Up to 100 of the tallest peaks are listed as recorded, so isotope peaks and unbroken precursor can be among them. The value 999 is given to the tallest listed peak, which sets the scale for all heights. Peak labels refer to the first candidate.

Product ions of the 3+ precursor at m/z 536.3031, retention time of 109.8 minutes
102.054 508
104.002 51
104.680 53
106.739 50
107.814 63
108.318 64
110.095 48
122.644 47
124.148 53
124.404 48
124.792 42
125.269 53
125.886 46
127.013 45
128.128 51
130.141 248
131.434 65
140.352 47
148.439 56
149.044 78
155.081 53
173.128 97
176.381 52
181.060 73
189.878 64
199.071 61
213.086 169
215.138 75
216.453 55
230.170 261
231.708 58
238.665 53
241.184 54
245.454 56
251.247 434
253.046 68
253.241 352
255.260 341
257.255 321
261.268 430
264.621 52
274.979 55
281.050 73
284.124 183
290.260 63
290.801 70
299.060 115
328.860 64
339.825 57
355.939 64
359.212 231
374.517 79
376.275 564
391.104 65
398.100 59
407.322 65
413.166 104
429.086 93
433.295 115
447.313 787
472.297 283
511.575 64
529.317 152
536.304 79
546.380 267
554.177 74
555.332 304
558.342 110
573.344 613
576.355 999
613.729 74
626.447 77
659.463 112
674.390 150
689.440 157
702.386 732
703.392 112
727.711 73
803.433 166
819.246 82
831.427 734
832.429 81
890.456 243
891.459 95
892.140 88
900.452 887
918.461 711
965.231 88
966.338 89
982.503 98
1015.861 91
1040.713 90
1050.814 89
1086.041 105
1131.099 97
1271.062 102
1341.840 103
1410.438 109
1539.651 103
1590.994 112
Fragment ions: 102.054 imm. E | 128.128 tag reporter | 130.141 tag reporter | 215.138 int LT | 230.170 intact tag | 359.212 b1 | 376.275 y1 | 447.313 y2 | 472.297 b2 | 536.304 precursor^3+ | 555.332 b3-18 | 558.342 y3-18 | 573.344 b3 | 576.355 y3 | 674.390 a4 | 689.440 y4 | 702.386 b4 | 703.392 b4 M+1 | 803.433 a5 | 831.427 b5 | 832.429 b5 M+1 | 900.452 b6-18 | 918.461 b6
Candidates, best first:
#1 [TMT6plex]-ELTEESLEAK[TMT6plex] (very strong)
Mods: a TMT 6/10/11-plex tag on the N-terminus and a TMT 6/10/11-plex tag on K10 | Precursor mass error: +0.5 ppm | Intensity explained: 53% | Bonds covered: 9 of 9 | Protein match: Tektin (MGAL_10B039022, A0A8B6CY60) | Protein positions: 96-105 | Organism: Mytilus galloprovincialis | Precursor neutral mass: 1605.887 Da

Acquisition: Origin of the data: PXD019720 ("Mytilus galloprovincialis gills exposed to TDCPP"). The biological material was derived from Mytilus galloprovincialis. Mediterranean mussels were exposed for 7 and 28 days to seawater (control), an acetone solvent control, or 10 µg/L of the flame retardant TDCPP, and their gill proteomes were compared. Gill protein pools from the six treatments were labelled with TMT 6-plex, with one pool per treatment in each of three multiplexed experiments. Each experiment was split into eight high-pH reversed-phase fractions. Recorded for this sample: run type: fraction series; material: gills; mixed conditions: control, solvent control (acetone) and TDCPP 10 µg/L at 7 and 28 days; extract: high pH reversed-phase peptide fraction; fraction: fraction 1. Digestion protease: trypsin. Mass spectrometer: LTQ Orbitrap Elite.